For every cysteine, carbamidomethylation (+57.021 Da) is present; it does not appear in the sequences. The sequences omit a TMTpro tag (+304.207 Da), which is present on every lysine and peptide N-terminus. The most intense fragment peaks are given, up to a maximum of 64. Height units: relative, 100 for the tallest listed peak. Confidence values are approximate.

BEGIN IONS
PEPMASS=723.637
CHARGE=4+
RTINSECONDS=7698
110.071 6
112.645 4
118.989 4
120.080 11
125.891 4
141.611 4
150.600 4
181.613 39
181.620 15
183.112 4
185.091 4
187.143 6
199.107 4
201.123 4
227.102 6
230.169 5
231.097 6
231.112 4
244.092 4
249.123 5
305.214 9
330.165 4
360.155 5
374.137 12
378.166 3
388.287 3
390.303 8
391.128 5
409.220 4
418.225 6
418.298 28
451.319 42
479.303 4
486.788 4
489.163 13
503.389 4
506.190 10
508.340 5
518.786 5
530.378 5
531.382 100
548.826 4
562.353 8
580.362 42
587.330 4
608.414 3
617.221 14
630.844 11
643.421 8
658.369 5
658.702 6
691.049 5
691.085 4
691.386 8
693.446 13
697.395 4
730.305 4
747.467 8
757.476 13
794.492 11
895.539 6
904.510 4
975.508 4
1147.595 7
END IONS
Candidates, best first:
* LIPEM[+15.9949]DQIFTEVEMTTLEK (firm, 99%)
PTMs: oxidation on M5
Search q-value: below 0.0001
From protein: Hypoxia up-regulated protein 1 (HYOU1, Q9Y4L1)
Annotation:
ion	m/z
imm(F)	120.080
internal-PE-CO	199.107
internal-PE	227.102
internal-TE	231.097
internal-FT-H2O	231.112
internal-DQ	244.092
internal-FT	249.123
intact tag	305.214
internal-TEV	330.165
internal-FTE-H2O	360.155
internal-PEM[+15.9949]	374.137
internal-FTE	378.166
a1	390.303
internal-M[+15.9949]DQ	391.128
b1	418.298
y1	451.319
internal-PEM[+15.9949]D	489.163
a2	503.389
b2	531.382
y2-H2O	562.353
y2	580.362
internal-PEM[+15.9949]DQ	617.221
y3	693.446
internal-PEM[+15.9949]DQI	730.305
b4	757.476
y4	794.492
y5	895.539
b5	904.510
b7	1147.595

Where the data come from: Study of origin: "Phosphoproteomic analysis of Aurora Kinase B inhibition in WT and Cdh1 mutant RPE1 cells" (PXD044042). Species: Homo sapiens. The study asks how inhibition of Aurora kinase B with barasertib changes protein phosphorylation in wild-type and Cdh1 mutant RPE1 cells. Conditions were multiplexed with TMT16 labelling, and phosphopeptides were enriched and analysed; both runs hold the pooled labelled mix. The sample: strain: RPE1; material: cells; tmt mix: wild type and Cdh1 mutant, barasertib and untreated. Enzyme: trypsin. Instrument: Orbitrap Eclipse; fragmentation: HCD.